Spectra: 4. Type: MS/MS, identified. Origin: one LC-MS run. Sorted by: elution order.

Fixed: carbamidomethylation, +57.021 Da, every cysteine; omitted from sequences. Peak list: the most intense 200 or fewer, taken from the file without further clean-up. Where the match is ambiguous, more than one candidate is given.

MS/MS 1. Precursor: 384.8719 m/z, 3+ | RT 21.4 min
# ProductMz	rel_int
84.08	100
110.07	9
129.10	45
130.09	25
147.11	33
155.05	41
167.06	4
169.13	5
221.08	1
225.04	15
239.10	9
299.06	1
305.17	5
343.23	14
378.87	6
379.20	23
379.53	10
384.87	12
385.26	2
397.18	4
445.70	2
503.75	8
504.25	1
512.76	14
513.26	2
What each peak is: y1+ +K = 147.11 | y3+ +PV = 343.23 | y5++ +HE = 305.17 | y9++ = 512.76 | b9++ = 503.75 | y1-H2O+ = 129.10 | y1-NH3+ = 130.09 | b7-NH3++ = 397.18 | b8-NH3++ = 445.70 | precursor-H2O+++ = 378.87 | precursor-NH3+++ = 379.20 | precursor+++ = 384.87 | Imm-K-NH3 = 84.08 | Imm-H = 110.07 | precursor-NH3+++ iso1 = 379.53 | b9++ iso1 = 504.25 | y9++ iso1 = 513.26
Best hit: KDGKDHEPVK (very likely, 90%)
Mods: none
Chemical formula: C49H81N15O17
Protein: Transport protein (ygdQ, Q88RI3)
Residues: 248-257
Taxon: Pseudomonas putida
Neutral mass: 1151.594 Da

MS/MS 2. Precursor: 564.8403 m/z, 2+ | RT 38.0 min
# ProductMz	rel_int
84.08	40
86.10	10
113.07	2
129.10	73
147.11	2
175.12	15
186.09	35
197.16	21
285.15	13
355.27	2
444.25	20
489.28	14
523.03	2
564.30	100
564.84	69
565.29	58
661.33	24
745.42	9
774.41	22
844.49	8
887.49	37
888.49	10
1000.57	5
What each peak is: y1+ +R = 175.12 | y4+ +KGE = 489.28 | y6+ +GD = 661.33 | y7+ +I = 774.41 | y8+ +I = 887.49 | y8++ = 444.25 | y9+ +I = 1000.57 | b3+ +KII = 355.27 | precursor++ = 564.84 | Imm-K-NH3 = 84.08 | Imm-L/I = 86.10
Best hit: KIIIGDKGER (near certain, 99%)
Mods: none
Chemical formula: C49H89N15O15
Protein: GTPase Era (era, Q88MY4)
Residues: 246-255
Taxon: Pseudomonas putida
Neutral mass: 1127.666 Da

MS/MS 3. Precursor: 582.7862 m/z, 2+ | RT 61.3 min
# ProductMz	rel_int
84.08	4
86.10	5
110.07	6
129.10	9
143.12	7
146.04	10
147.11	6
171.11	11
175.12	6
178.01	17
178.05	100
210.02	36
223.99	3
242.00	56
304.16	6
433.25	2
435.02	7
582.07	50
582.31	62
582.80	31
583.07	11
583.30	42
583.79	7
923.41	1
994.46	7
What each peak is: y1+ +R = 175.12 | y2+ +E = 304.16 | y8+ = 923.41 | y9+ +A = 994.46 | b2+ +VA = 171.11 | a2+ = 143.12
Best hit: VAAGANYVDER (very likely, 90%)
Mods: none
Chemical formula: C49H77N15O18
Protein: TonB-dependent receptor (PP_3612, Q88GV5)
Residues: 632-642
Taxon: Pseudomonas putida
Neutral mass: 1163.558 Da

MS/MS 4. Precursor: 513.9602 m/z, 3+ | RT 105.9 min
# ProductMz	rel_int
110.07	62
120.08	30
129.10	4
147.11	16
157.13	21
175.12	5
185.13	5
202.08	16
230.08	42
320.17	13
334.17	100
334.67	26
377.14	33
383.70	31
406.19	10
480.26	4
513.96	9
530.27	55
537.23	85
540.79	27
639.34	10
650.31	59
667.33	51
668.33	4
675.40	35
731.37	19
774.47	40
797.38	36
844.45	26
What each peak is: y1+ +K = 147.11 | y7+ = 675.40 | y8+ +V = 774.47 | b4+ = 530.27 | b5+ +H = 667.33 | b5++ = 334.17 | b6++ +V = 383.70 | b10++ = 540.79 | y1-H2O+ = 129.10 | b5-NH3+ = 650.31 | precursor+++ = 513.96 | int(AL-CO) = 157.13 | int(AL) = 185.13 | Imm-H = 110.07 | b5++ iso1 = 334.67 | b5+ iso1 = 668.33
Best hit: REIMHVVSGALTVK (very likely, 90%)
Mods: none
Chemical formula: C67H118N20O19S
Protein: Pyrimidine/purine nucleoside phosphorylase (ppnP, Q88F51)
Residues: 41-54
Taxon: Pseudomonas putida
Neutral mass: 1538.859 Da
Probable second peptide in the scan: NDFIMCAR, 2+, precursor 513.73. Ions: y1+ = 175.12 | b2+ = 230.08 | b3+ = 377.14 | y3+ = 406.19 | y4+ = 537.23 | y6+ = 797.38

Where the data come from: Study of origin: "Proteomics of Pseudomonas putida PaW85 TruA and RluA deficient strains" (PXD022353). Species: Pseudomonas putida KT2440. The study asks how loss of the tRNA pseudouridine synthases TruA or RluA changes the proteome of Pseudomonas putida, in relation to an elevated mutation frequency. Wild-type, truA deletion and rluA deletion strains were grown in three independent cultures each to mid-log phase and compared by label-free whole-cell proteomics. Sample details: strain: PaW85 (KT2440 isogenic); material: whole cells; genotype: truA deletion; medium: M9 glucose + casamino acids; time: mid-log phase. Proteolysis: trypsin. Measured on LTQ Orbitrap XL.